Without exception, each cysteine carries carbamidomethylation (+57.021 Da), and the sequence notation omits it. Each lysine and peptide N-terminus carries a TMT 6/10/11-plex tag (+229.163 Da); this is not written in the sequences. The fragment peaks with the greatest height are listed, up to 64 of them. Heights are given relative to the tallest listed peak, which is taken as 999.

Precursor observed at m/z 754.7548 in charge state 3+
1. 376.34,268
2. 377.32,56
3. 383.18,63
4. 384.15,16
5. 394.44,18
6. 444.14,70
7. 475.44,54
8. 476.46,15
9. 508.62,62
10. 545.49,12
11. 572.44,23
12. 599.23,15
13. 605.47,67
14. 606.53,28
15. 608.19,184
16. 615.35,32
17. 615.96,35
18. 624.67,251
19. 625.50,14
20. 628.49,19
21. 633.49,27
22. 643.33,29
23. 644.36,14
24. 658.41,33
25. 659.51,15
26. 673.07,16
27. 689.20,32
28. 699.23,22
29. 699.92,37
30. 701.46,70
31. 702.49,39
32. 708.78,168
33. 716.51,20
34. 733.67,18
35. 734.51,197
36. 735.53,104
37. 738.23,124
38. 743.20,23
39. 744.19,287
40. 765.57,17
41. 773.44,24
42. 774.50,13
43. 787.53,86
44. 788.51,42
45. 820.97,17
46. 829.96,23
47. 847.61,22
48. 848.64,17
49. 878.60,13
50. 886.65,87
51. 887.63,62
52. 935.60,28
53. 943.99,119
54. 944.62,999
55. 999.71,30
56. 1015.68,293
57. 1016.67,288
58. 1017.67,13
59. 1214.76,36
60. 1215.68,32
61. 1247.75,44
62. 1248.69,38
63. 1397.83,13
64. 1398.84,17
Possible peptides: {"EDLEAVEDRENKK": 0.95}
Monoisotopic mass: 2261.2472 Da
Bond coverage: 6 of 12
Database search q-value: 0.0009
From protein: Coiled-coil domain-containing protein 150 (CCDC150, Q8NCX0)
Location: 653-665
Protein's organism: Homo sapiens
Measured neutral mass: 2261.243 Da
Stretches of unproven order: E1-E4, D8-E10, N11-K12
Ion assignments:
b7 1015.68
y1 376.34
y6^2+ 624.67
b10^2+ 708.78
b12^2+ or y12-H2O^2+ 943.99
b6 886.65
b5 787.53
b6^2+ 444.14
b7^2+ 508.62
b6 isotope 887.63
y1 isotope 377.32
y6 1247.75
b5 isotope 788.51
y6 isotope 1248.69
y7^2+ 689.20
y3 847.61
b4 716.51

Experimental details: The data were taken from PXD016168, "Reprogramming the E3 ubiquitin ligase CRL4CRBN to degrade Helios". The sample material stems from Homo sapiens. Sample details: run type: fraction series; strain: Jurkat; material: cells; health: T-cell acute lymphoblastic leukemia cell line; time: 4 hours; tmt channels: vehicle (DMSO) x3, ALV1 1 µM, ALV2 1 µM; fraction: 21. Digestion was done with trypsin. Which instrument and fragmentation? Orbitrap Fusion Lumos and CID. Fragment masses are of low resolution, good to about 0.5 m/z.